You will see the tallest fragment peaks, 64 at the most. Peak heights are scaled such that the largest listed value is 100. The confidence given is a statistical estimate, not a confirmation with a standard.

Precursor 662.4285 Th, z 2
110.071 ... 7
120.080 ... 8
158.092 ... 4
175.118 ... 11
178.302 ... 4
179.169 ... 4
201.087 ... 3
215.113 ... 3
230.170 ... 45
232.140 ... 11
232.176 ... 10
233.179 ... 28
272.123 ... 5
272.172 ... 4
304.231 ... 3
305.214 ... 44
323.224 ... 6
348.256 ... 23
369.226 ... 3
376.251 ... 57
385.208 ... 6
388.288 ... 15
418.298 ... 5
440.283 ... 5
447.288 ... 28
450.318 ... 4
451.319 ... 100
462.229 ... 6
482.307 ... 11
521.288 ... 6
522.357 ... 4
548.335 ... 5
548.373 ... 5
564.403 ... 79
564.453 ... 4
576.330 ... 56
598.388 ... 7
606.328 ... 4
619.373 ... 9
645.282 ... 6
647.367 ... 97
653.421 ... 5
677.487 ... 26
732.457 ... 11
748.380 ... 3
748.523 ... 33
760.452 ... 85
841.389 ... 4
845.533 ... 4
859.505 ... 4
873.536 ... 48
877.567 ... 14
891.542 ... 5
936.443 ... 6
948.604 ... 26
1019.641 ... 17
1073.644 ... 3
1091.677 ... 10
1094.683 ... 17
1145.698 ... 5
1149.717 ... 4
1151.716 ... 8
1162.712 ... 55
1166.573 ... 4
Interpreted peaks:
451.319: y1 +K[TMTpro]
564.403: y2 +L
677.487: y3 +I
748.523: y4 +A
877.567: y5 +E
948.604: y6 +A
376.251: b1 +[TMTpro]-A
447.288: b2 +A
576.330: b3 +E
647.367: b4 +A
760.452: b5 +I
873.536: b6 +L
348.256: a1
548.335: a3
619.373: a4
732.457: a5
653.421: prec-H2O²⁺
201.087: internal AE
272.123: internal AEA
385.208: internal AEAI
305.214: whole tag
Peptide matches:
#1 [TMTpro]-AAEAILK[TMTpro] (95%)
#2 [TMTpro]-AAEALLK[TMTpro] (5%)
Modifications: a TMTpro tag on the N-terminus and a TMTpro tag on K7 | Molecular formula: C48[13C]14H108N10[15N]4O16 | Share of listed intensity explained: 67% | Backbone bonds with an ion: 6 of 6

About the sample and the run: Source species: Mus musculus. Experimental condition: strain: C57BL/6J; genotype: wild type; mixed in run: ages 6, 15, 24 and 30 months. The proteins underwent trypsin digestion. What were the spectra measured on? Orbitrap Fusion Lumos.